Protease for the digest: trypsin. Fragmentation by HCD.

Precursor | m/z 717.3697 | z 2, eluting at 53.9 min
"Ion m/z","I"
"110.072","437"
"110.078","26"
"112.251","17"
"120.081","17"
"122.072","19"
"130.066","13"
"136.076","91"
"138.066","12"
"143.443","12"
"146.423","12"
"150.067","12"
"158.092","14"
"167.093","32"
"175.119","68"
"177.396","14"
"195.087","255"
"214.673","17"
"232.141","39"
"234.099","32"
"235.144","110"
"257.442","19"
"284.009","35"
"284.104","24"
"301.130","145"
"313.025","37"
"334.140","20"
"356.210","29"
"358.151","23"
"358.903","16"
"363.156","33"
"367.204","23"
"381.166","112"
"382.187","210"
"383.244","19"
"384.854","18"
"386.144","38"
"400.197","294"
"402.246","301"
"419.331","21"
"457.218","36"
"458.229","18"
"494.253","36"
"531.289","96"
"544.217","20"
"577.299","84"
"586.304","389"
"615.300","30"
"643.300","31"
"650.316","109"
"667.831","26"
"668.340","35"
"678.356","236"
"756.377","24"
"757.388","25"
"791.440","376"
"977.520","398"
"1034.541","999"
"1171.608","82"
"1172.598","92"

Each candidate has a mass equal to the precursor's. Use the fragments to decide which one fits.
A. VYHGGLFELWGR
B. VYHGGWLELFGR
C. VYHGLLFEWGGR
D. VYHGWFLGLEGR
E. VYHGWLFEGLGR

Answer: E (VYHGWLFEGLGR). b and y ions matched to peaks: 9 for A, 9 for B, 9 for C, 12 for D and 15 for E.

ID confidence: firm, 99%
Peak annotations:
mz,ion
175.119,y1
232.141,y2
402.246,y4
531.289,y5
678.356,y6
791.440,y7
977.520,y8
1034.541,y9
1171.608,y10
586.304,y10++
667.831,y11++
400.197,b3
457.218,b4
643.300,b5
756.377,b6
158.092,y1-NH3
577.299,y10-H2O++
382.187,b3-H2O
235.144,a2
615.300,a5
167.093,internal HG-CO
195.087,internal HG
301.130,internal YH
334.140,internal FEG
358.151,internal YHG
381.166,internal HGW
494.253,internal HGWL
110.072,H immonium
120.081,F immonium
136.076,Y immonium